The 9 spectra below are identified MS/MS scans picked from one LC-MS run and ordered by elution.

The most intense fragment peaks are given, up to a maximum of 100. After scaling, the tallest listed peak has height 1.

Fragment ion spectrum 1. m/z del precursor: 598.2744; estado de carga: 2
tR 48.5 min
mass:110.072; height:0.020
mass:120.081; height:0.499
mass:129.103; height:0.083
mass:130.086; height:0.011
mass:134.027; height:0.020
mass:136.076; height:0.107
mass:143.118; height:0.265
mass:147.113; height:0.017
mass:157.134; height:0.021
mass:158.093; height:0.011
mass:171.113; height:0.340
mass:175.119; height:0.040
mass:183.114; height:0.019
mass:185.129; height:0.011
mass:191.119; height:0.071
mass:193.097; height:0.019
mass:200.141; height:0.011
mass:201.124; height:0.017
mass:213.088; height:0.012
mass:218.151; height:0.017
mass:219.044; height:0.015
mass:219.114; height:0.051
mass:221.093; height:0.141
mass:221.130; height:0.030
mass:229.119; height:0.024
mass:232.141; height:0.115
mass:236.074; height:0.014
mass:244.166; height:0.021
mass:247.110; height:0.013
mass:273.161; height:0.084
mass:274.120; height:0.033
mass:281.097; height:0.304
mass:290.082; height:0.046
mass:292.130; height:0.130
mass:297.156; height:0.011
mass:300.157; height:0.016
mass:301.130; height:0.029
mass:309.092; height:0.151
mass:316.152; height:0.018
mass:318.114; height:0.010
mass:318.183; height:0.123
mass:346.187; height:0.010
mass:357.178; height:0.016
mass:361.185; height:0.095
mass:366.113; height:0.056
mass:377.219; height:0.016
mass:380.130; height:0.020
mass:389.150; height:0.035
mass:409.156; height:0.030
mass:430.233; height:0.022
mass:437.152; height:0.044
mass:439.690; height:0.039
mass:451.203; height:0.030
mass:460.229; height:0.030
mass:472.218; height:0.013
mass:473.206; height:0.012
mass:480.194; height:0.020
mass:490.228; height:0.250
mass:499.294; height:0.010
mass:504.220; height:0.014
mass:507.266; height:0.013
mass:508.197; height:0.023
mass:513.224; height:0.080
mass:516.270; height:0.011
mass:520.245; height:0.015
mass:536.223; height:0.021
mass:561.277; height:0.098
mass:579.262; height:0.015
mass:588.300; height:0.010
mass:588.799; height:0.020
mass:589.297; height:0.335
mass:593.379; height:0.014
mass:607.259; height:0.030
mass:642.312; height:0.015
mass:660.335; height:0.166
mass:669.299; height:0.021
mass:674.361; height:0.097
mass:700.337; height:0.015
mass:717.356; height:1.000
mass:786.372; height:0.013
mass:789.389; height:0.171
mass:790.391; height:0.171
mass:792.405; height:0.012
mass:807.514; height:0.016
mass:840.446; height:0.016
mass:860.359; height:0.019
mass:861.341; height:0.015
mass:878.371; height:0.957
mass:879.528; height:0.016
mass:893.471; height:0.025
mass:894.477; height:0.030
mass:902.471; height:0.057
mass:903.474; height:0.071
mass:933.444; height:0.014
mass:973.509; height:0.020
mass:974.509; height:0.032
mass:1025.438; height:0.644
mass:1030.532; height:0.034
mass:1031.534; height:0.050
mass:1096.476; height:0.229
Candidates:
- VAFC[+58.0055]GAVEEGR (strong, 90%)
Organism: Mus musculus
Fragment matches: 120.081 = imm(F), 143.118 = a2+, 158.093 = y1-NH3+, 171.113 = b2+, 175.119 = y1+, 191.119 = internal AF-CO, 201.124 = internal VE-CO, 219.044 = internal C[+58.0055]G, 219.114 = internal AF, 229.119 = internal VE, 232.141 = y2+, 281.097 = internal FC[+58.0055]-CO, 290.082 = internal C[+58.0055]GA, 300.157 = internal AVE, 309.092 = internal FC[+58.0055], 318.183 = b3+, 357.178 = internal GAVE, 361.185 = y3+, 366.113 = internal FC[+58.0055]G, 380.130 = internal AFC[+58.0055], 389.150 = internal C[+58.0055]GAV, 437.152 = internal AFC[+58.0055]G, 439.690 = y8++, 472.218 = y4-H2O+, 473.206 = y4-NH3+, 490.228 = y4+, 504.220 = y9-H2O++, 513.224 = y9++, 536.223 = b5+, 579.262 = a6+, 589.297 = y5+, 607.259 = b6+, 660.335 = y6+, 717.356 = y7+, 860.359 = y8-H2O+, 861.341 = y8-NH3+, 878.371 = y8+, 1025.438 = y9+, 1096.476 = y10+
Apparently also in the isolation window: YGALDLTNNGR (2+, m/z 597.30): 221.093 = b2+, 292.130 = b3+, 346.187 = y3+, 460.229 = y4+, 520.245 = b5+, 561.277 = y5+, 674.361 = y6+, 789.389 = y7+, 902.471 = y8+, 973.509 = y9+, 1030.532 = y10+

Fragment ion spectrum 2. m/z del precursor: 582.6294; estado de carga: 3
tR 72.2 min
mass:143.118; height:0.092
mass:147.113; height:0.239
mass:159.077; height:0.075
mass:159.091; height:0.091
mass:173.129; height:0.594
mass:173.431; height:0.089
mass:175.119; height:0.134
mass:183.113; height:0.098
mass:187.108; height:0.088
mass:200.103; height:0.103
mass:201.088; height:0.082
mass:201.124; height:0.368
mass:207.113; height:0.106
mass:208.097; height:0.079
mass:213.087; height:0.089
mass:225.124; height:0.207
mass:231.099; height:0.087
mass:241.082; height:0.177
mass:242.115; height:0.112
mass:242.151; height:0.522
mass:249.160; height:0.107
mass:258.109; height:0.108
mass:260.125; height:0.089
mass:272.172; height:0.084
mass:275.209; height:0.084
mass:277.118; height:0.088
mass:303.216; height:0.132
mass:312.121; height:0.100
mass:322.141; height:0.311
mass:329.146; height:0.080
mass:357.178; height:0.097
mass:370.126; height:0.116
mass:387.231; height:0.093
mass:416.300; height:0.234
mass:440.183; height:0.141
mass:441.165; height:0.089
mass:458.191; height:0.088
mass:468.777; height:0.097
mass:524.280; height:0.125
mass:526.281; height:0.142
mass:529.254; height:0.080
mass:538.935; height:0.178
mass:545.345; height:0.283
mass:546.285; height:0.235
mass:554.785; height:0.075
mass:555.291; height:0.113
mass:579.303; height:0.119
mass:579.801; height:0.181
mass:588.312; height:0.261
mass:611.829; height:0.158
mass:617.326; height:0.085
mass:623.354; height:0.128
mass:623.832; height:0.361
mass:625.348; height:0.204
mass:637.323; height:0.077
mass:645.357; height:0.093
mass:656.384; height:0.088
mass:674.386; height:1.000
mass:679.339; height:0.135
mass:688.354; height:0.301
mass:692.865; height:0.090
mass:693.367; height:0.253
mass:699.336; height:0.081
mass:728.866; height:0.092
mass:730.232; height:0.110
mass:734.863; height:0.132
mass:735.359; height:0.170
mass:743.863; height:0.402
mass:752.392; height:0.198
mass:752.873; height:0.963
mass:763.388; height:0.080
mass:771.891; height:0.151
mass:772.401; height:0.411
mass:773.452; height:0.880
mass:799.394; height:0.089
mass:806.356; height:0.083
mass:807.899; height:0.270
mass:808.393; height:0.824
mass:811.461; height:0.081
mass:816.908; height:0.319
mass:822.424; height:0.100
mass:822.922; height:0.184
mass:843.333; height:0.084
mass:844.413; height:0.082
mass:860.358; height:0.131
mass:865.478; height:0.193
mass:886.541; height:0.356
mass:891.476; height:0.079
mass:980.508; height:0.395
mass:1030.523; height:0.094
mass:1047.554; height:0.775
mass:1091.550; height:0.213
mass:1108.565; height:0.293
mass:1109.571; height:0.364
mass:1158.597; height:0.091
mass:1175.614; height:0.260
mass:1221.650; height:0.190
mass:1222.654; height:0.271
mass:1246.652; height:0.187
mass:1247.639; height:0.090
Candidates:
- IQEEAQC[+58.0055]LVEELRK (strong, 90%)
Organism: Mus musculus
Fragment matches: 147.113 = y1+, 200.103 = internal AQ, 201.088 = internal EA, 225.124 = b2-NH3+, 242.151 = b2+, 258.109 = internal QE, 303.216 = y2+, 329.146 = internal EAQ, 387.231 = y6++, 416.300 = y3+, 458.191 = internal QEEA, 524.280 = y8++, 545.345 = y4+, 579.303 = y9-H2O++, 579.801 = y9-NH3++, 588.312 = y9++, 623.832 = y10++, 656.384 = y5-H2O+, 674.386 = y5+, 679.339 = y11-H2O++, 688.354 = y11++, 699.336 = b6+, 743.863 = y12-H2O++, 752.873 = y12++, 773.452 = y6+, 807.899 = y13-H2O++, 808.393 = y13-NH3++, 816.908 = y13++, 843.333 = b7-NH3+, 860.358 = b7+, 886.541 = y7+, 1030.523 = y8-NH3+, 1047.554 = y8+, 1158.597 = y9-NH3+, 1175.614 = y9+, 1246.652 = y10+, 1247.639 = y10+ iso1

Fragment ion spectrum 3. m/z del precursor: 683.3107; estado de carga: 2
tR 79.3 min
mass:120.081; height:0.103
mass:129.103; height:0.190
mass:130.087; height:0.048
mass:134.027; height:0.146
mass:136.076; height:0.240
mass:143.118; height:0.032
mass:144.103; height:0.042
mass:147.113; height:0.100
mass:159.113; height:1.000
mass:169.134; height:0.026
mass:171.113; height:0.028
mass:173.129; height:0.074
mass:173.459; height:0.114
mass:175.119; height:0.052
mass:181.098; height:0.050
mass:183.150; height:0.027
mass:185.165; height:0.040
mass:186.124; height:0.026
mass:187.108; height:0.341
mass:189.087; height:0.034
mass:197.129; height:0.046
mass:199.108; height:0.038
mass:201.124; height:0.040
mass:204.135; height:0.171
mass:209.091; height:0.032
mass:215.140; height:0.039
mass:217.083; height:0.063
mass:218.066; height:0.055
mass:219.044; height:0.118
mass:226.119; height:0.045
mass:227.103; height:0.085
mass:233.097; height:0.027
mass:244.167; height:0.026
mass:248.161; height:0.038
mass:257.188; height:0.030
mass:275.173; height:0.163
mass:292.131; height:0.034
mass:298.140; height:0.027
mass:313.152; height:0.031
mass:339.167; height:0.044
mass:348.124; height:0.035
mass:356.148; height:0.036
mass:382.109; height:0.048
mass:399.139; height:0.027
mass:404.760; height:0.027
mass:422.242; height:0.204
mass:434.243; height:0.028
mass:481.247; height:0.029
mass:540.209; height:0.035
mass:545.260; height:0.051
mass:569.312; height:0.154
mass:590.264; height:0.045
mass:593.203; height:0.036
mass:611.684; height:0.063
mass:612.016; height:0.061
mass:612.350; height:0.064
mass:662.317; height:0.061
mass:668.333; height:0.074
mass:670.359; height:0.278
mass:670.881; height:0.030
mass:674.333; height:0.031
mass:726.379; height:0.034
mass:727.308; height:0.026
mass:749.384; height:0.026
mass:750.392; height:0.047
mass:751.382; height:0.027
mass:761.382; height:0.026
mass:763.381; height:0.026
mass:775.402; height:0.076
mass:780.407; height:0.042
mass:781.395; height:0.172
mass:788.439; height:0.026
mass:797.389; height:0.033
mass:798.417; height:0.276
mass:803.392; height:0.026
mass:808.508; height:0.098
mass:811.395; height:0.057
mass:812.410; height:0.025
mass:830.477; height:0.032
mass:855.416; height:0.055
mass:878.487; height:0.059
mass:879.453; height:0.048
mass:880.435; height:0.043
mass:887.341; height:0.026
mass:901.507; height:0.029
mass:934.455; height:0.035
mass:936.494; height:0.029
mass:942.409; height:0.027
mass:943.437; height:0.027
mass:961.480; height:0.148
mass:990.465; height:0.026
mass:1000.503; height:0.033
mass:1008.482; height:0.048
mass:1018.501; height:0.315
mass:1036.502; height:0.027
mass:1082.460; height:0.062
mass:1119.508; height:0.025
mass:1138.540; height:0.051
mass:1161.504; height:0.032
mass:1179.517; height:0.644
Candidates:
- SVC[+58.0055]GYQTFFAGK (strong, 90%)
Organism: Mus musculus
Fragment matches: 120.081 = imm(F), 129.103 = y1-H2O+, 130.087 = y1-NH3+, 136.076 = imm(Y), 147.113 = y1+, 159.113 = a2+, 186.124 = y2-H2O+, 187.108 = b2+, 204.135 = y2+, 219.044 = internal C[+58.0055]G, 275.173 = y3+, 292.131 = internal YQ, 348.124 = b3+, 382.109 = internal C[+58.0055]GY, 422.242 = y4+, 481.247 = y8++, 569.312 = y5+, 590.264 = y10++, 670.359 = y6+, 780.407 = y7-H2O+, 781.395 = y7-NH3+, 798.417 = y7+, 961.480 = y8+, 1018.501 = y9+, 1161.504 = y10-H2O+, 1179.517 = y10+

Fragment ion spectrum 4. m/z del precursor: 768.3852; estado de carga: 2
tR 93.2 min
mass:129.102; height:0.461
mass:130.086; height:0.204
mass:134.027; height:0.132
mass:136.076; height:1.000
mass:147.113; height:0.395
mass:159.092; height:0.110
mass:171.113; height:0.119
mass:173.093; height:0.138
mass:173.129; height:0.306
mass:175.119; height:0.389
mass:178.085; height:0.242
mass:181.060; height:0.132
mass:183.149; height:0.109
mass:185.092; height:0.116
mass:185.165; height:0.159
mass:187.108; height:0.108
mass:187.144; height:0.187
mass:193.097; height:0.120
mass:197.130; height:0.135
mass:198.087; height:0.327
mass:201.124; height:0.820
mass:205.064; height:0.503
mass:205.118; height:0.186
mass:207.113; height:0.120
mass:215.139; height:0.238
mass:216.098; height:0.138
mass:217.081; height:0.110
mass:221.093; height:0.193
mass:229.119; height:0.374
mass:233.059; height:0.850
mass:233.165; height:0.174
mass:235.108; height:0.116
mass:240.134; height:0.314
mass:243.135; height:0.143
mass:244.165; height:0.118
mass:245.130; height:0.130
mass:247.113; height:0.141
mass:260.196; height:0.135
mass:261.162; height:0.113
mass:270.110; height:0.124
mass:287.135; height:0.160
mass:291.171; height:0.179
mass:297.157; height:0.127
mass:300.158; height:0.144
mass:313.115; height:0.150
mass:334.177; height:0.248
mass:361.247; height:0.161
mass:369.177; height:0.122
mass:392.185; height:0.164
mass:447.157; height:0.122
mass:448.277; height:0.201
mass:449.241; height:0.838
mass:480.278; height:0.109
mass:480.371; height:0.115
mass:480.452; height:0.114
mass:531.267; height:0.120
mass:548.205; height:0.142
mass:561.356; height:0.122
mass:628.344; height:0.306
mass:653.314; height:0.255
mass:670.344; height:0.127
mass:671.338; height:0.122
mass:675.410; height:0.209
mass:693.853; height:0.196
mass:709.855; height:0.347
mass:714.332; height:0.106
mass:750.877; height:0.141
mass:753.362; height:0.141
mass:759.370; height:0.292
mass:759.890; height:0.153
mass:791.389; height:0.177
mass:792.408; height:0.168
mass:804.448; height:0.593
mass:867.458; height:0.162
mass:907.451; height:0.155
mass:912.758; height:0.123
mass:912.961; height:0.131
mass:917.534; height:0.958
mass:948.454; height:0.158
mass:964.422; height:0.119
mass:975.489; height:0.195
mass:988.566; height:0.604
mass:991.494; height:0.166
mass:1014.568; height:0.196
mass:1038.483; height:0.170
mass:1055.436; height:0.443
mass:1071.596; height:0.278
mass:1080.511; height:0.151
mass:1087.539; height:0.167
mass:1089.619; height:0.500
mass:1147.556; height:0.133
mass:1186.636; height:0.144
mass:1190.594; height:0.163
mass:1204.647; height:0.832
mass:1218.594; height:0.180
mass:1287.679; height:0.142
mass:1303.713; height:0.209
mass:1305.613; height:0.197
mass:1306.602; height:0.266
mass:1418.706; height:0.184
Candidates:
- AC[+58.0055]VDTALENLSTLK (strong, 90%)
Organism: Mus musculus
Fragment matches: 129.102 = y1-H2O+, 130.086 = y1-NH3+, 147.113 = y1+, 205.064 = a2+, 233.059 = b2+, 260.196 = y2+, 361.247 = y3+, 447.157 = b4+, 448.277 = y4+, 548.205 = b5+, 561.356 = y5+, 675.410 = y6+, 759.370 = precursor-H2O++, 804.448 = y7+, 917.534 = y8+, 988.566 = y9+, 1071.596 = y10-H2O+, 1089.619 = y10+, 1186.636 = y11-H2O+, 1204.647 = y11+, 1303.713 = y12+

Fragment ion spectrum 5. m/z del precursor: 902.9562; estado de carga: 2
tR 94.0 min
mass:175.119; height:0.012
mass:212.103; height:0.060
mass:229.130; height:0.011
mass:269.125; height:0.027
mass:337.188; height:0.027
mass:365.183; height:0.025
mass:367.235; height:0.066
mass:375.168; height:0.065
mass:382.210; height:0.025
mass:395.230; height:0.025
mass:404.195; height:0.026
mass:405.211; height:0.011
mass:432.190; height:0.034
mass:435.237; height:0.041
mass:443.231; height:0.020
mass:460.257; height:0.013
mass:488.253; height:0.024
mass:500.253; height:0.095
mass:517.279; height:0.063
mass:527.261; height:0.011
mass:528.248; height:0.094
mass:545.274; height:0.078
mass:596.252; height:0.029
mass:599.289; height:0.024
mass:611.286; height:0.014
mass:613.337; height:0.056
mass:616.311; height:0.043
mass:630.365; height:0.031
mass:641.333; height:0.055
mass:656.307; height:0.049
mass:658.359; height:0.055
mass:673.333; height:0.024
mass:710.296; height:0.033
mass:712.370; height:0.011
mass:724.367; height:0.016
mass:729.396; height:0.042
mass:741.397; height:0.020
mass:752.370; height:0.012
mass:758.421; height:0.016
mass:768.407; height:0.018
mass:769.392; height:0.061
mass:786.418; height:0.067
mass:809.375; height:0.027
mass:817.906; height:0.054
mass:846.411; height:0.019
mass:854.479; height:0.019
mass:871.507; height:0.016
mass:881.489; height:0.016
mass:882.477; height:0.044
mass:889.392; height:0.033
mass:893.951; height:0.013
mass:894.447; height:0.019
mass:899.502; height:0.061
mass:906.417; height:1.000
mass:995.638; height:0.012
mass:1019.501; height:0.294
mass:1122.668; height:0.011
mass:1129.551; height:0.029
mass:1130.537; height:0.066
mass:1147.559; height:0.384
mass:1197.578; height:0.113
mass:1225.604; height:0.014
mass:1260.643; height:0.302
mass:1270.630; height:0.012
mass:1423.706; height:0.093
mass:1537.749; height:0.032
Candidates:
- LGPNYLQIPVNC[+58.0055]PYR (strong, 90%)
Fragment matches: 175.119 = y1+, 212.103 = internal PN, 269.125 = internal GPN, 365.183 = b4-NH3+, 375.168 = internal PNY, 382.210 = b4+, 405.211 = internal YLQ, 432.190 = internal GPNY, 435.237 = y3+, 488.253 = internal PNYL, 517.279 = a5+, 527.261 = b5-H2O+, 528.248 = b5-NH3+, 545.274 = b5+, 596.252 = y4+, 616.311 = internal PNYLQ, 630.365 = a6+, 641.333 = b6-NH3+, 658.359 = b6+, 710.296 = y5+, 729.396 = internal PNYLQI, 758.421 = a7+, 768.407 = b7-H2O+, 786.418 = b7+, 817.906 = y13++, 846.411 = y14++, 871.507 = a8+, 881.489 = b8-H2O+, 882.477 = b8-NH3+, 889.392 = y7-NH3+, 893.951 = precursor-H2O++, 894.447 = precursor-NH3++, 899.502 = b8+, 906.417 = y7+, 1019.501 = y8+, 1130.537 = y9-NH3+, 1147.559 = y9+, 1260.643 = y10+, 1423.706 = y11+, 1537.749 = y12+

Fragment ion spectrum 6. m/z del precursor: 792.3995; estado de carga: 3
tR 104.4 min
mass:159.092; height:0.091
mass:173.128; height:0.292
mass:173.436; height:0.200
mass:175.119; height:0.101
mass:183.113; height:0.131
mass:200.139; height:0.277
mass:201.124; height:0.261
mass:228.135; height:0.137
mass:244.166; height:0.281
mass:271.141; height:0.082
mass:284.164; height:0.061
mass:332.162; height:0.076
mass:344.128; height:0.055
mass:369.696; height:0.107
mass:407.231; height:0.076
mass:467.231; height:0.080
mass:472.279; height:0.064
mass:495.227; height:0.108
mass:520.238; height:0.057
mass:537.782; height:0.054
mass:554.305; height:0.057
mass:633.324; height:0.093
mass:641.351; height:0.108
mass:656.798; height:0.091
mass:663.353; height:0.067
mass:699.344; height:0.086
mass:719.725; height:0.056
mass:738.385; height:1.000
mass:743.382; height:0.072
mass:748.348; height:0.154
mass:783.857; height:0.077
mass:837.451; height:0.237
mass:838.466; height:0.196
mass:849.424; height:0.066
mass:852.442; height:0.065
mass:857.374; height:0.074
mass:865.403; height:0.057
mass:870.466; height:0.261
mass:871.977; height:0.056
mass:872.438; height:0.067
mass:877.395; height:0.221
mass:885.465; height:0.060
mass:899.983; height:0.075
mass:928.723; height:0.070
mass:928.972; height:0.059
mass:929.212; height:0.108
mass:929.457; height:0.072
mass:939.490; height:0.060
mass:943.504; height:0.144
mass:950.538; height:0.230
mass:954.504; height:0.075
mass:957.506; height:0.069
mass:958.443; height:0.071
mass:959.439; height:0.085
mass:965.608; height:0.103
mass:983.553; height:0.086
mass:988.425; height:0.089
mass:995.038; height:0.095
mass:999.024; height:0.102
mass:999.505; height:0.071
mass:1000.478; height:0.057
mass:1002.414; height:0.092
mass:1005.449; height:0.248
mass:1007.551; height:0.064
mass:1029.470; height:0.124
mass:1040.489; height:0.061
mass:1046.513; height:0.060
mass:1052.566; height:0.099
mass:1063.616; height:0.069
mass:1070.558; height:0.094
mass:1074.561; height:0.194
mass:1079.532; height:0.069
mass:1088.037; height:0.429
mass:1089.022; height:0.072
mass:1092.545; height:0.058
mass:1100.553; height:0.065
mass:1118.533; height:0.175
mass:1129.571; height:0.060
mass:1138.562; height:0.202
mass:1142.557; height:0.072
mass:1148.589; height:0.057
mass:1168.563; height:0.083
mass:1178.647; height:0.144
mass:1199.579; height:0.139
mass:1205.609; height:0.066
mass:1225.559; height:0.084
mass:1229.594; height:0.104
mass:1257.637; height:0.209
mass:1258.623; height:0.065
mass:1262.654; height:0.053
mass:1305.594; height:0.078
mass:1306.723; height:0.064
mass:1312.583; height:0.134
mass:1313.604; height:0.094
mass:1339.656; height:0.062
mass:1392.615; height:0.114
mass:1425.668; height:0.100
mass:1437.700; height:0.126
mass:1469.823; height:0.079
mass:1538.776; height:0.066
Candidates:
- VTC[+58.0055]QSSELYKDILVPSFYPK (strong, 90%)
Organism: Mus musculus
Fragment matches: 173.128 = a2+, 183.113 = b2-H2O+, 201.124 = b2+, 244.166 = y2+, 284.164 = internal VPS, 332.162 = internal PSF, 344.128 = b3-H2O+, 369.696 = y6++, 407.231 = y3+, 495.227 = internal PSFY, 554.305 = y4+, 656.798 = b11++, 738.385 = y6+, 837.451 = y7+, 838.466 = y7+ iso1, 899.983 = y15++, 943.504 = y16++, 950.538 = y8+, 999.024 = y17-NH3++, 1007.551 = y17++, 1063.616 = y9+, 1079.532 = y18-NH3++, 1088.037 = y18++, 1129.571 = y19-H2O++, 1138.562 = y19++, 1178.647 = y10+, 1306.723 = y11+, 1312.583 = b11+, 1313.604 = b11+ iso1, 1425.668 = b12+, 1469.823 = y12+, 1538.776 = b13+

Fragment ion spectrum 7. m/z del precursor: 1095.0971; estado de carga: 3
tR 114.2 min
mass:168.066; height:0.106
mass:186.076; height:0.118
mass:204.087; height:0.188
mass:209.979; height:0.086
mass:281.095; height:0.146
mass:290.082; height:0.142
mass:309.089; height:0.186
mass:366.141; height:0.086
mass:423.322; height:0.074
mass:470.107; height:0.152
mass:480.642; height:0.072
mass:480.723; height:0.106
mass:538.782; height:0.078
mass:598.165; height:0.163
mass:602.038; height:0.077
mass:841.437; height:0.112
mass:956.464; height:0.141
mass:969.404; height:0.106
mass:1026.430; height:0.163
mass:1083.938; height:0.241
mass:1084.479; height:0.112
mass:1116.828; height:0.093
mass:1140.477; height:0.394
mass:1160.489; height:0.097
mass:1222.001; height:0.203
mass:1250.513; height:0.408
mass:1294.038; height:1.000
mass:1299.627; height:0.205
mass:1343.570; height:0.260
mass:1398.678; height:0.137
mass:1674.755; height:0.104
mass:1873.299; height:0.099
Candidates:
- C[+58.0055]FC[+58.0055]QVSGYLDDC[+58.0055]TC[+58.0055]DVETIDKFNNYR (strong, 90%)
Organism: Mus musculus
Fragment matches: 281.095 = a2+, 290.082 = internal C[+58.0055]Q, 309.089 = b2+, 470.107 = b3+, 598.165 = b4+, 841.437 = y6+, 956.464 = y7+, 1026.430 = y16++, 1083.938 = y17++, 1140.477 = y18++, 1222.001 = y19++, 1250.513 = y20++, 1294.038 = y21++, 1299.627 = y10+, 1343.570 = y22++, 1398.678 = y11+, 1674.755 = y13+

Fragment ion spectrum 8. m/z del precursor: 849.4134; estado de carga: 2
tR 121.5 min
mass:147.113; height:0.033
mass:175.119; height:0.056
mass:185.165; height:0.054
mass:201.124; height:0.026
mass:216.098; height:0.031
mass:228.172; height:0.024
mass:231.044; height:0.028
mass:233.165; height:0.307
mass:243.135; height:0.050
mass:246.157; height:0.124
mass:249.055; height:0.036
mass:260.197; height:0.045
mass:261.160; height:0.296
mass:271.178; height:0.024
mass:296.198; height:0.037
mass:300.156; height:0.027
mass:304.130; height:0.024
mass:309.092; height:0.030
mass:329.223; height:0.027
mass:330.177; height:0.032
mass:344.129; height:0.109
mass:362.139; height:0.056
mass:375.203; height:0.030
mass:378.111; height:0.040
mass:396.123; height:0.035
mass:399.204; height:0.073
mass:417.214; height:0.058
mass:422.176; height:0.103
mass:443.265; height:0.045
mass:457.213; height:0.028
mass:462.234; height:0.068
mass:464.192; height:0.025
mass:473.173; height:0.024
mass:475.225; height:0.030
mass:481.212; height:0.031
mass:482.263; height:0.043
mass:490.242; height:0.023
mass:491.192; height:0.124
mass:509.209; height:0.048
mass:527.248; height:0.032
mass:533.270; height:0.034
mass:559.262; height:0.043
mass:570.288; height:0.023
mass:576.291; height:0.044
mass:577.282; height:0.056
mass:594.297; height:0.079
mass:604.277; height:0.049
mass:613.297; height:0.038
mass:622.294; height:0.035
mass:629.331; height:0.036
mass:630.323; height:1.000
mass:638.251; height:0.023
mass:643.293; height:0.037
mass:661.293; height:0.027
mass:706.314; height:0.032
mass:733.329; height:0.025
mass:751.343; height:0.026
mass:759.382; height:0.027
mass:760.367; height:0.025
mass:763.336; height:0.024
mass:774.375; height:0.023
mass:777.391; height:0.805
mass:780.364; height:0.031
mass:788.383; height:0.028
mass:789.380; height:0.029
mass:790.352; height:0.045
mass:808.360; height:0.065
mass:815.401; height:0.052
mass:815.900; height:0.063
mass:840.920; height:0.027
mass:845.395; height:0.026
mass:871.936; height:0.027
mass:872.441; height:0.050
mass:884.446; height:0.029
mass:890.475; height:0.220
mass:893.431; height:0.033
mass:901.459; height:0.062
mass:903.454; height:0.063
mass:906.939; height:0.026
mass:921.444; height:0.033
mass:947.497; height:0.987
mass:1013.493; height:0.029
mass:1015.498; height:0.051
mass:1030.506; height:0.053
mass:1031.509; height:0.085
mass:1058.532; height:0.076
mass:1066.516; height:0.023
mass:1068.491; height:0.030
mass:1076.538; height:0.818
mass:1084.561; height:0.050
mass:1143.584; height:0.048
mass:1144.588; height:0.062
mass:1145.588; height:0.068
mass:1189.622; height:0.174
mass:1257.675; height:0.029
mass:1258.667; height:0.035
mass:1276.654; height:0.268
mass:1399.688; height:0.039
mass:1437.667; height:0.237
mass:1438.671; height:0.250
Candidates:
- LFC[+58.0055]SLEGLFPASEAR (strong, 90%)
Organism: Mus musculus
Fragment matches: 175.119 = y1+, 201.124 = internal SL, 231.044 = internal C[+58.0055]S-H2O, 233.165 = a2+, 243.135 = internal LE, 246.157 = y2+, 249.055 = internal C[+58.0055]S, 261.160 = b2+, 300.156 = internal LEG, 309.092 = internal FC[+58.0055], 344.129 = internal C[+58.0055]SL-H2O, 362.139 = internal C[+58.0055]SL, 375.203 = y3+, 378.111 = internal FC[+58.0055]S-H2O, 396.123 = internal FC[+58.0055]S, 422.176 = b3+, 462.234 = y4+, 481.212 = a4+, 491.192 = b4-H2O+, 509.209 = b4+, 533.270 = y5+, 594.297 = a5+, 604.277 = b5-H2O+, 613.297 = y6-NH3+, 622.294 = b5+, 630.323 = y6+, 733.329 = b6-H2O+, 751.343 = b6+, 759.382 = y7-H2O+, 760.367 = y7-NH3+, 777.391 = y7+, 780.364 = a7+, 790.352 = b7-H2O+, 808.360 = b7+, 890.475 = y8+, 921.444 = b8+, 947.497 = y9+, 1058.532 = y10-H2O+, 1076.538 = y10+, 1189.622 = y11+, 1276.654 = y12+, 1437.667 = y13+, 1438.671 = y13+ iso1

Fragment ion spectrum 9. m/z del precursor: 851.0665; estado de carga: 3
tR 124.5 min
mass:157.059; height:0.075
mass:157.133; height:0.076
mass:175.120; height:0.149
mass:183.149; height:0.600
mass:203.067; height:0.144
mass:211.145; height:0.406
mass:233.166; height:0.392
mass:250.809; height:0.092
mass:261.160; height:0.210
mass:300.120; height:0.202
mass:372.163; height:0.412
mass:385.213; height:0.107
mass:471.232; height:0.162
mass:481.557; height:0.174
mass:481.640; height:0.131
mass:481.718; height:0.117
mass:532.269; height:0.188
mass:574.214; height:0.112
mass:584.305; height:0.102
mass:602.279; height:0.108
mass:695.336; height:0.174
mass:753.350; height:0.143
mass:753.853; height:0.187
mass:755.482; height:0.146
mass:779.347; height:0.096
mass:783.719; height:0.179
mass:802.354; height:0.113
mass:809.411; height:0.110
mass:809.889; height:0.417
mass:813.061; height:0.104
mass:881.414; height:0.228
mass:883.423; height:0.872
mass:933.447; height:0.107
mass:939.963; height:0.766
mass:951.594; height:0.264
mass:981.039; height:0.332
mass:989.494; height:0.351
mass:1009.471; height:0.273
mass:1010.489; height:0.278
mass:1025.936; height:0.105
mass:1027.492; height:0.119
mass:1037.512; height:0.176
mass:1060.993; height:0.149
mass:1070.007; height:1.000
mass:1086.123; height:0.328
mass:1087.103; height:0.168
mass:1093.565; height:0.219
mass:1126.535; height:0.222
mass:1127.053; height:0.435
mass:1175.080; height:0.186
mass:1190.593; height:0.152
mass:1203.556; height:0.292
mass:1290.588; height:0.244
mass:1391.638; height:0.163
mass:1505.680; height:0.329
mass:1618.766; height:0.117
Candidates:
- SDPLC[+58.0055]VLFLNTSGHQWYEVER (strong, 90%)
Organism: Mus musculus
Fragment matches: 175.120 = y1+, 183.149 = internal PL-CO, 203.067 = b2+, 211.145 = internal PL, 233.166 = internal LF-CO, 261.160 = internal LF, 300.120 = b3+, 372.163 = internal PLC[+58.0055], 385.213 = y3-H2O+, 471.232 = internal PLC[+58.0055]V, 532.269 = y4+, 574.214 = b5+, 584.305 = internal PLC[+58.0055]VL, 602.279 = y9++, 695.336 = y5+, 753.350 = y12++, 753.853 = y12++ iso1, 783.719 = y19+++, 809.889 = y13++, 881.414 = y6+, 883.423 = y14++, 933.447 = b8+, 939.963 = y15++, 989.494 = y16++, 1009.471 = y7+, 1010.489 = b17++, 1060.993 = y17-H2O++, 1070.007 = y17++, 1126.535 = y18++, 1127.053 = y18++ iso1, 1175.080 = y19++, 1203.556 = y9+, 1290.588 = y10+, 1391.638 = y11+, 1505.680 = y12+, 1618.766 = y13+

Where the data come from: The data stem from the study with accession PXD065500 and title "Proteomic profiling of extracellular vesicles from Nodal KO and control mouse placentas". organism=Mus musculus. Extracellular vesicles were isolated from embryonic day 10.5 placentas of control mice and mice with a uterine-specific Nodal knockout. Proteomes of the vesicles were compared to see whether they reflect impaired placentation and midgestational pregnancy complications. Recorded for this sample: material: placental extracellular vesicles; time: embryonic day 10.5; extract: size exclusion chromatography EVs, gel band. The sample was digested using trypsin. Analysis was carried out on Orbitrap Fusion.